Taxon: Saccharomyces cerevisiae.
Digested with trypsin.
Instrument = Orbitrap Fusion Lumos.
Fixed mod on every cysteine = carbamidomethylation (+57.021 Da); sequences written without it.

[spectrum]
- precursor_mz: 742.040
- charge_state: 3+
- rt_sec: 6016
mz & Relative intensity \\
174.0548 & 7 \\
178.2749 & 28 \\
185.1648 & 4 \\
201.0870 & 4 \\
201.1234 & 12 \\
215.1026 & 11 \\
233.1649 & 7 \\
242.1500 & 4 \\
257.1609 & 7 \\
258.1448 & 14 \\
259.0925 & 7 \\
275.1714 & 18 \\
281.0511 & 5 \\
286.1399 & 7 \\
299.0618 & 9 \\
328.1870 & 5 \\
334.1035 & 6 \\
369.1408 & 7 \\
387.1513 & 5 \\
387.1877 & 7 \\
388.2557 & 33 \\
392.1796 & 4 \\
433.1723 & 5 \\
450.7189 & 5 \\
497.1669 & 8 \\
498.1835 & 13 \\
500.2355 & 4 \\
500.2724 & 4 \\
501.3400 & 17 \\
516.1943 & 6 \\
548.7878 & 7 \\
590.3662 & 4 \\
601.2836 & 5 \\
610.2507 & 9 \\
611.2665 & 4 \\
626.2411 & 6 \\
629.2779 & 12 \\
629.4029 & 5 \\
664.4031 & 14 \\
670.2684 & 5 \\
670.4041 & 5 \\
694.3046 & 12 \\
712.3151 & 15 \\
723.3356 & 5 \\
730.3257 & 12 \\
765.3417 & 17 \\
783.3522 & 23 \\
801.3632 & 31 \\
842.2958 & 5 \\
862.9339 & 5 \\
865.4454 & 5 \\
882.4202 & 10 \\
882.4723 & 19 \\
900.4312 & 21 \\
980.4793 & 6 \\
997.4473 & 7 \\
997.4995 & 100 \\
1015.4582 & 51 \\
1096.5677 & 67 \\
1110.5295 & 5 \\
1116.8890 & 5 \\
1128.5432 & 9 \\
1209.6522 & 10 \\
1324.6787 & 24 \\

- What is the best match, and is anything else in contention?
  EGAEELTAVDIVDW(+31.99)YLLQK
Match confidence: 0.90
Alternatives: -

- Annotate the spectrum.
  - 201.0870: internal-AE
- 215.1026: internal-VD
- 242.1500: internal-LQ
- 257.1609: y2-H2O
- 258.1448: y2-NH3
- 259.0925: internal-EE
- 275.1714: y2
- 286.1399: internal-AVD
- 328.1870: internal-VDI
- 334.1035: internal-DW(+31.99)
- 369.1408: b4-H2O
- 387.1513: b4
- 387.1877: internal-TAVD
- 388.2557: y3
- 433.1723: internal-VDW(+31.99)
- 497.1669: internal-DW(+31.99)Y
- 498.1835: b5-H2O
- 501.3400: y4
- 516.1943: b5
- 548.7878: y8^2
- 601.2836: a6
- 610.2507: internal-DW(+31.99)YL
- 611.2665: b6-H2O
- 629.2779: b6
- 664.4031: y5
- 712.3151: b7-H2O
- 730.3257: b7
- 783.3522: b8-H2O
- 801.3632: b8
- 865.4454: y6-NH3
- 882.4202: b9-H2O
- 882.4723: y6
- 900.4312: b9
- 980.4793: y7-NH3
- 997.4473: b10-H2O
- 997.4995: y7
- 1015.4582: b10
- 1096.5677: y8
- 1110.5295: b11-H2O
- 1128.5432: b11
- 1209.6522: y9
- 1324.6787: y10